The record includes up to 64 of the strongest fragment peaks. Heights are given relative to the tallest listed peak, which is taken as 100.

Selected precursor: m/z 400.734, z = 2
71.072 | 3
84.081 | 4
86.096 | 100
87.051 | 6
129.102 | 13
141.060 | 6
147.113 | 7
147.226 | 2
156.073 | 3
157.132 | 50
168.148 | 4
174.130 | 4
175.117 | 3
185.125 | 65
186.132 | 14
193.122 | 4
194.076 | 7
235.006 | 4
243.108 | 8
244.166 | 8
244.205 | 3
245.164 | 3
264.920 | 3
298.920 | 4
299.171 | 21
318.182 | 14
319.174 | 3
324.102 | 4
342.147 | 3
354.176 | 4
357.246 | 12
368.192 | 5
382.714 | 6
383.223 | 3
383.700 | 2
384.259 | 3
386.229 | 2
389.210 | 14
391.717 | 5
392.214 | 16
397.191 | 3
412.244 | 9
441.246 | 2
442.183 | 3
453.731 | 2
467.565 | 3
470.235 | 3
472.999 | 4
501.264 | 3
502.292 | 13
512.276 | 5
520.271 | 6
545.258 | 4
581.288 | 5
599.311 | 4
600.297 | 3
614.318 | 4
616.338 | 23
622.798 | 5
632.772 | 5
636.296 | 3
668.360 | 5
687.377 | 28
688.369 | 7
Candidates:
1) AINIANGK - 95%
Modified residues: none; Bond coverage: 5 of 7; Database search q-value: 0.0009; Precursor neutral mass: 799.453 Da; Residues whose order the peaks leave open: A1-I2, N6-G7
Ion assignments:
84.081 → Imm-K-17
86.096 → Imm-L/I
129.102 → y1-18
147.113 → y1
157.132 → a2
185.125 → b2
243.108 → int. ANG
299.171 → b3
318.182 → y3
389.210 → y4
502.292 → y5
599.311 → y6-17
616.338 → y6

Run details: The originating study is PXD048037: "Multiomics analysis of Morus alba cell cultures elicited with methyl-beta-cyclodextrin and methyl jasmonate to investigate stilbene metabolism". The biological material was derived from Morus alba. Experimental condition: material: suspension culture cells; extract: total protein, phenol extraction, tryptic digest. Enzymatic digestion was performed using trypsin. The instrument was 6550 iFunnel Q-TOF LC/MS, and the fragmentation method was CID.